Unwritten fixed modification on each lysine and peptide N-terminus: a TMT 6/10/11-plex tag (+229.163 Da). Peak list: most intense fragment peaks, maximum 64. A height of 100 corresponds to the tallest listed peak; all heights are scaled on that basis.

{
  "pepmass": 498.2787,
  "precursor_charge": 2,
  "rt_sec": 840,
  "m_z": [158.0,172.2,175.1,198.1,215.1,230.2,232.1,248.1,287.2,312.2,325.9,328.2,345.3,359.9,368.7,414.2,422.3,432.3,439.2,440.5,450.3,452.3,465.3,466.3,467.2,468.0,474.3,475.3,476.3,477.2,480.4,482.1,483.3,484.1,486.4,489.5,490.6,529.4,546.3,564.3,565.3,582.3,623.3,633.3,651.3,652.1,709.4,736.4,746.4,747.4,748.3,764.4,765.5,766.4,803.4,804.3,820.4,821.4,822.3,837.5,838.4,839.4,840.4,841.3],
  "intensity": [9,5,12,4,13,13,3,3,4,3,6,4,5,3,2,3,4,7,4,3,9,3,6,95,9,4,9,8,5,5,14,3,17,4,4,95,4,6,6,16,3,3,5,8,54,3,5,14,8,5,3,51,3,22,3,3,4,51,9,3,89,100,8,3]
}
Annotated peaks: {"489.5": "precursor-H2O²⁺", "651.3": "b4", "764.4": "b5", "821.4": "b6", "564.3": "b3", "736.4": "a5", "215.1": "y2-NH3", "175.1": "y1", "158.0": "y1-NH3", "822.3": "b6 13C", "450.3": "b2", "746.4": "b5-H2O", "633.3": "b4-H2O", "529.4": "y5-NH3", "709.4": "y6", "345.3": "y3", "422.3": "a2", "287.2": "b1", "328.2": "y3-NH3", "652.1": "b4 13C", "765.5": "b5 13C", "565.3": "b3 13C", "232.1": "y2", "414.2": "y4-H2O", "803.4": "b6-H2O"}
Top candidate: GYNSIGR (near certain)
Elemental formula: C40[13C]4H71N12[15N]O13 | Calculated monoisotopic mass: 994.5399 Da | Precursor mass error: +3.0 ppm | Intensity explained: 44% | Order taken from the database: none

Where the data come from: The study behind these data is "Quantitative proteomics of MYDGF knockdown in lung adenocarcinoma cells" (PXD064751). The sample was taken from Homo sapiens. Proteins were digested with trypsin. Spectra from Orbitrap Fusion Lumos, fragmentation method CID. Fragment masses are of low resolution, good to about 0.5 m/z.